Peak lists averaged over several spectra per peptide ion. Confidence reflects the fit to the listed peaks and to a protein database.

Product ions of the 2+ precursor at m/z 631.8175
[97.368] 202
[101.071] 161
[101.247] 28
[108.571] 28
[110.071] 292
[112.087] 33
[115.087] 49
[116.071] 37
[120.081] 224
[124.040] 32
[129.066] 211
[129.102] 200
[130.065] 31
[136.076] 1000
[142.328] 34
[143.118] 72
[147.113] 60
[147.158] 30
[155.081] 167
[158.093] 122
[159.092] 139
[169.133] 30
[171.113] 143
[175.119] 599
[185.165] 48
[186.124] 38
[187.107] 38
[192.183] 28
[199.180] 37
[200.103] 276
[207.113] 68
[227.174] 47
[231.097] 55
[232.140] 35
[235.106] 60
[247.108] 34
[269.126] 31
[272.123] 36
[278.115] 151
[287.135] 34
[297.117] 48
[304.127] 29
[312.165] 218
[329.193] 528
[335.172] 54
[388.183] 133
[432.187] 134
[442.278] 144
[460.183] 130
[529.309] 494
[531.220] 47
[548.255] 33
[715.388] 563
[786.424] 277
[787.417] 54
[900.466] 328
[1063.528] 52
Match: AGAYNAWSLPGR
Certainty: high, 99%
Modified residues: none
Elemental formula: C57H83N17O16
Calculated mass: 1261.6204 Da
Explained intensity: 71%
Cleavages seen: 10 of 11
Protein match: Uncharacterized protein YjcZ (yjcZ, P39267)
Residues: 156-167
Stretches of unproven order: A1-G2
What each peak is: 101.07 = a2, 112.09 = imm(R-NH3), 129.07 = b2, 136.08 = imm(Y), 155.08 = int. PG, 158.09 = y1-NH3, 159.09 = imm(W), 175.12 = y1, 200.10 = b3, 207.11 = int. AY-CO, 232.14 = y2, 235.11 = int. AY, 278.12 = int. YN, 312.17 = y3-NH3, 329.19 = y3, 442.28 = y4, 460.18 = b5-NH3, 529.31 = y5, 531.22 = b6-NH3, 715.39 = y6, 786.42 = y7, 787.42 = y7 isotope, 900.47 = y8, 1063.53 = y9

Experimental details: Derived from Escherichia coli. How were the ions fragmented? By HCD.